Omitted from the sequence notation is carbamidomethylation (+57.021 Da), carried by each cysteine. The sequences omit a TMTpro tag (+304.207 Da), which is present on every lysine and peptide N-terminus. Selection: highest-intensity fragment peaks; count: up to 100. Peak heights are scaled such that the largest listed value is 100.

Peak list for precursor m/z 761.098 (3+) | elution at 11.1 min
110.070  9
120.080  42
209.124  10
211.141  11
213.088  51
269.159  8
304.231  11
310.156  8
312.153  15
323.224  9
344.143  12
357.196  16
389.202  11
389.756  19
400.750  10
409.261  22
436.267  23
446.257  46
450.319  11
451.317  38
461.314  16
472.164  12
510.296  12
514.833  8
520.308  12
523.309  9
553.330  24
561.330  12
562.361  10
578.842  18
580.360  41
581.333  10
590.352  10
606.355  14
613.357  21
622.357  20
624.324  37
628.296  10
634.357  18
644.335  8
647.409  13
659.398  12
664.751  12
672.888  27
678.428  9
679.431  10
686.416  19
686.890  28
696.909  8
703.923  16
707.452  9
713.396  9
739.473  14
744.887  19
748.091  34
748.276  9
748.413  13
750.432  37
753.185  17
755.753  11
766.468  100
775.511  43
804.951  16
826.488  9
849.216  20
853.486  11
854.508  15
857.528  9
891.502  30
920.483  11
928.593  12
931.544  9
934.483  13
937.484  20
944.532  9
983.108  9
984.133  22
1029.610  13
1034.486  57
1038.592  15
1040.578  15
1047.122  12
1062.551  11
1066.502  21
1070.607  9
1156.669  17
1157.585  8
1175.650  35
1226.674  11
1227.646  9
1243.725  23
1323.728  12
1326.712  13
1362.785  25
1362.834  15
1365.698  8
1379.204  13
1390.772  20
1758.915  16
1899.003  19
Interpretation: RELPAWVSFPDVEK
Conf.: confident
Chemical formula: C94[13C]14H167N21[15N]4O28; Theoretical neutral mass: 2280.2763 Da; Share of listed intensity explained: 29%; Bond coverage: 10 of 13; Protein match: Extended synaptotagmin-1 (ESYT1, Q9BSJ8); Residues: 125-138; Residues the ladder does not order: L3-P4, W6-V7, P10-D11
Fragment ions: 120.080 = immonium F; 312.153 = int. PDV; 344.143 = int. DVE; 400.750 = b4^2+; 436.267 = b5^2+; 446.257 = y5^2+; 451.317 = y1; 461.314 = b1; 520.308 = b6-H2O^2+; 562.361 = a2; 578.842 = b7^2+; 580.360 = y2; 590.352 = b2; 613.357 = b8-H2O^2+; 622.357 = b8^2+; 679.431 = y3; 686.416 = b3-NH3; 686.890 = b9-H2O^2+; 854.508 = b5-NH3; 891.502 = y5; 1040.578 = b6-NH3; 1156.669 = b7; 1226.674 = b8-NH3; 1362.785 = a9; 1390.772 = b9

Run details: The sample was prepared from Homo sapiens. Experimental condition: run type: fraction series; material: spinal cord tissue; extract: high-pH reversed-phase peptide fraction; fraction: 05. Proteins were proteolysed with trypsin. Note that the data were acquired on Orbitrap Astral with HCD fragmentation.